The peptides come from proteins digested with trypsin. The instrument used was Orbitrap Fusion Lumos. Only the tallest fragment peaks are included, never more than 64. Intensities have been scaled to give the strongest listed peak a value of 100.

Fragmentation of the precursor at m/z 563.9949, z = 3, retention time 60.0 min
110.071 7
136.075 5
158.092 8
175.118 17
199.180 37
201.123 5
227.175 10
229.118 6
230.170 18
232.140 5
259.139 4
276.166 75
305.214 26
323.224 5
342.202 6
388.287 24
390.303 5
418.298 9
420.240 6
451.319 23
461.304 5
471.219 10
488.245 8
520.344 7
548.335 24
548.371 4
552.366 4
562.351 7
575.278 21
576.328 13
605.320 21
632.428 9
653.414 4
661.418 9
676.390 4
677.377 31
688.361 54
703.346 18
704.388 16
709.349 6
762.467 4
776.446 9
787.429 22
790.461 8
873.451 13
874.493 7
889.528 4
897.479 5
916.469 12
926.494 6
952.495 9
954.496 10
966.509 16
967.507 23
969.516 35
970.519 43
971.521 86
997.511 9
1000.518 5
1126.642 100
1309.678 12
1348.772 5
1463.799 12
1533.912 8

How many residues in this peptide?
Number of residues: 12.

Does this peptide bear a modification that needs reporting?
Yes, list a TMTpro tag on K4.

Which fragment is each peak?
175.118 y1; 276.166 y2; 488.245 y4; 575.278 y5; 688.361 y6; 787.429 y7; 916.469 y8; 1348.772 y9; 1463.799 y10; 227.175 b2; 342.202 b3; 158.092 y1-NH3; 259.139 y2-NH3; 471.219 y4-NH3; 199.180 a2; 661.418 IDK(+304.21) internal; 677.377 DK(+304.21)E internal; 776.446 DK(+304.21)EV internal; 790.461 IDK(+304.21)E internal; 305.214 whole tag

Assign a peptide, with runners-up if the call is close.
- LIDK(+304.21)EVISPDTR: high